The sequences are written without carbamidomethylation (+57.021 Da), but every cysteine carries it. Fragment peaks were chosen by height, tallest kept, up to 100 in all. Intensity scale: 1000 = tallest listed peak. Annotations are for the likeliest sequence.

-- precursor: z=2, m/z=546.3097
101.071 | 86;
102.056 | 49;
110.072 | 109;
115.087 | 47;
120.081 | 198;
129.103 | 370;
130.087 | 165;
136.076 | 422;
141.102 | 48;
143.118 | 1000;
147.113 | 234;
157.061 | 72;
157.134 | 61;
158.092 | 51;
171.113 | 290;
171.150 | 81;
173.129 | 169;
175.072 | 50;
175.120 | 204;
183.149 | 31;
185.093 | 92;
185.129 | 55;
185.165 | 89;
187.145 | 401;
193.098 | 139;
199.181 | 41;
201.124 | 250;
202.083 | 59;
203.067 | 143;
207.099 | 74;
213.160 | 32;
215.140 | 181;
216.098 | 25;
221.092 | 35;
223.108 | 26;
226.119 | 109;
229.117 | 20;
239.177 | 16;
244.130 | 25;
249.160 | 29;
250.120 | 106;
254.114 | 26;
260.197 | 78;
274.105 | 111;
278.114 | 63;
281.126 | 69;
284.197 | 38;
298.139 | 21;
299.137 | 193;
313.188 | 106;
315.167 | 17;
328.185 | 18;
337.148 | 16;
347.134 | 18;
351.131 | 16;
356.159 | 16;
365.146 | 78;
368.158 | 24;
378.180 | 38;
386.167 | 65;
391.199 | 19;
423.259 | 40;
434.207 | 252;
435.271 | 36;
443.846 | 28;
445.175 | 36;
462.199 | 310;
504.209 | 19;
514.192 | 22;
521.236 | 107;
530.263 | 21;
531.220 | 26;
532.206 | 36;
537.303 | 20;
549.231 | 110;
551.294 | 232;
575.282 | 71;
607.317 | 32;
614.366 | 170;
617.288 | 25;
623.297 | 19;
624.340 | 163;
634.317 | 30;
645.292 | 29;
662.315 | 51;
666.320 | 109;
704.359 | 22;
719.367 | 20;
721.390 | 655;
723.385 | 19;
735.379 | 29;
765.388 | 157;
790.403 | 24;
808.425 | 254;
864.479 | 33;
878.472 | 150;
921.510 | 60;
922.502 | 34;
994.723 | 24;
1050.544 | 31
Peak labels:
y1-H2O 129.10
y1-NH3 130.09
imm(Y) 136.08
a2 143.12
y1 147.11
b2 171.11
y2 260.20
int. PSN-H2O 281.13
b3 284.20
int. PSN 299.14
int. SNY-H2O 347.13
int. SNY 365.15
int. SPSN 386.17
int. NYI 391.20
y3 423.26
int. PSNY 462.20
y4 537.30
int. PSNYI 575.28
y5-NH3 607.32
y5 624.34
y6-NH3 704.36
y6 721.39
y7-H2O 790.40
y7 808.43
y8 921.51
Peptide call: GIISPSNYIK, almost certain, 99%
Modifications: none | Formula: C50H82N12O15 | Monoisotopic mass: 1090.6023 Da | Mass error: +2.4 ppm | Share of listed intensity explained: 46% | Bonds covered: 8 of 9 | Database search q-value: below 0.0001 | Observed mass: 1090.605 Da | Residues the ladder does not order: G1-I2

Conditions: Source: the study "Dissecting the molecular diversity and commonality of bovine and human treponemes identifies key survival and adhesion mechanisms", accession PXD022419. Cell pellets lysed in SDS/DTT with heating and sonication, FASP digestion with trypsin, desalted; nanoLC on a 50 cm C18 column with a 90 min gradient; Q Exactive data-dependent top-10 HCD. The sample: material: cell pellet. Digestion was done with trypsin. The instrument used was Q Exactive.